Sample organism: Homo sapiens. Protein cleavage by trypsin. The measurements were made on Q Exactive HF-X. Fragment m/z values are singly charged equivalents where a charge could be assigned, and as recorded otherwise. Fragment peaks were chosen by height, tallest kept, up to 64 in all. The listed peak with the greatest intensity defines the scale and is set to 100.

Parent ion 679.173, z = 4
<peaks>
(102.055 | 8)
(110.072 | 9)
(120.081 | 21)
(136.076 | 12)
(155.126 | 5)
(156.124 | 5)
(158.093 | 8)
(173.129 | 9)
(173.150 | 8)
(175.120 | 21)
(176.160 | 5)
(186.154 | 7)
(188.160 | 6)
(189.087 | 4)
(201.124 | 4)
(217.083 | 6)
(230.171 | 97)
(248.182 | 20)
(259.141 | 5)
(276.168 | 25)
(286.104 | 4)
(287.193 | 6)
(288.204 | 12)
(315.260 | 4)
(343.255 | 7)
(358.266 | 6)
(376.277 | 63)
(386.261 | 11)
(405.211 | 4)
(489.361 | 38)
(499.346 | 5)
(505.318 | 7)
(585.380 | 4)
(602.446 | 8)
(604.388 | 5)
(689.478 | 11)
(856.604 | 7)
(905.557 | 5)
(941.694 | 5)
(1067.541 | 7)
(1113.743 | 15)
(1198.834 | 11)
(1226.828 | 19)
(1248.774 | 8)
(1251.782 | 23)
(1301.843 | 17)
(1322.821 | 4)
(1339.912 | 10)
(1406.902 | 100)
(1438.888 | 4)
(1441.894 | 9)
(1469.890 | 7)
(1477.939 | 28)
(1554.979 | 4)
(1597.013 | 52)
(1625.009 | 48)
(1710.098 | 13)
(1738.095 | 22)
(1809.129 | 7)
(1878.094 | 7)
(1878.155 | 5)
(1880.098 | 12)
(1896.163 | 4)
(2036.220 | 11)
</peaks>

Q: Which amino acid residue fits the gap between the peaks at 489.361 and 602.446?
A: The observed gap, 113.085, agrees with the residue mass of leucine or isoleucine (L/I), 113.084.

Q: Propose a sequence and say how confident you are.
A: (+229.16)-LAK(+229.16)K(+229.16)YDAFLASESLIK(+229.16) [99%]

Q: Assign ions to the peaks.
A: imm. E at 102.055 | imm. F at 120.081 | imm. Y at 136.076 | int. SL-CO at 173.129 | int. SE-CO at 189.087 | int. SL at 201.124 | int. SE at 217.083 | whole tag at 230.171 | a1 at 315.260 | b1 at 343.255 | y1-H2O at 358.266 | y1 at 376.277 | y2 at 489.361 | y3 at 602.446 | y4 at 689.478 | y6 at 905.557 | b6 at 1406.902 | b7 at 1477.939 | a8 at 1597.013 | b8 at 1625.009 | a9 at 1710.098 | b9 at 1738.095 | b10 at 1809.129 | b11-H2O at 1878.155 | b11 at 1896.163

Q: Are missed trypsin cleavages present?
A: It contains 2, located after K3 and K4.

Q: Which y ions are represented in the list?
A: y1, y2, y3, y4 and y6.